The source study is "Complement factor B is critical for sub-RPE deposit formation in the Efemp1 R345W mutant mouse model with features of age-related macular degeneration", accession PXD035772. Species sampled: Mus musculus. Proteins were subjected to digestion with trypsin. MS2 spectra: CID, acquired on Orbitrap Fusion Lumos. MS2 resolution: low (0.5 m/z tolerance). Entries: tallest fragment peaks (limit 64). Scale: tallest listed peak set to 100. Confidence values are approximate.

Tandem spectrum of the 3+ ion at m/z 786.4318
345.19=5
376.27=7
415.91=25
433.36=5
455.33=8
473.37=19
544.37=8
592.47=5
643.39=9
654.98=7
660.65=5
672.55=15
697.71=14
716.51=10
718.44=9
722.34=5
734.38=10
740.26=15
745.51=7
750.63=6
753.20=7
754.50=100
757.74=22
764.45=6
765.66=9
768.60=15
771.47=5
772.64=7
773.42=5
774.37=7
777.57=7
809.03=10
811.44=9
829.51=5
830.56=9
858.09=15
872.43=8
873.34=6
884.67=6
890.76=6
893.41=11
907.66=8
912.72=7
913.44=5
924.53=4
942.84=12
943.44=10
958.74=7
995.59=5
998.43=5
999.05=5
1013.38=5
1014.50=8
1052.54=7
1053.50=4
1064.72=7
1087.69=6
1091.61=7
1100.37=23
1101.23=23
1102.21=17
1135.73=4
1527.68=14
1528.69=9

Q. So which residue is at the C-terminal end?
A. Lysine, K.

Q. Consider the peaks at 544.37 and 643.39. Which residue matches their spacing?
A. gap=99.02; residue=valine (V); residue mass=99.07

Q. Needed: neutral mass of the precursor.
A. 2356.274 Da, where the mass equals 3 times (m/z − 1.00728).

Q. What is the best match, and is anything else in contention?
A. (+229.16)-DQAVGAGGEFGGHDK(+229.16)PK(+229.16) (near certain)

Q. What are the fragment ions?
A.
m/z 754.50: b6-NH3
m/z 415.91: y3^2+
m/z 473.37: y2
m/z 858.09: y13^2+
m/z 672.55: y8^2+
m/z 1527.68: b14
m/z 942.84: b15^2+ or y15^2+
m/z 643.39: b4
m/z 811.44: b7-NH3
m/z 1528.69: b14 M+1
m/z 830.56: y3
m/z 765.66: y10^2+
m/z 907.66: y14^2+
m/z 1014.50: b9
m/z 544.37: b3
m/z 376.27: y1
m/z 1064.72: y5-H2O
m/z 764.45: b14^2+
m/z 771.47: b6
m/z 345.19: b1
m/z 829.51: y12^2+

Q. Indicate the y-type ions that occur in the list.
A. y1, y2, y3, y8, y10, y12, y13 and y14.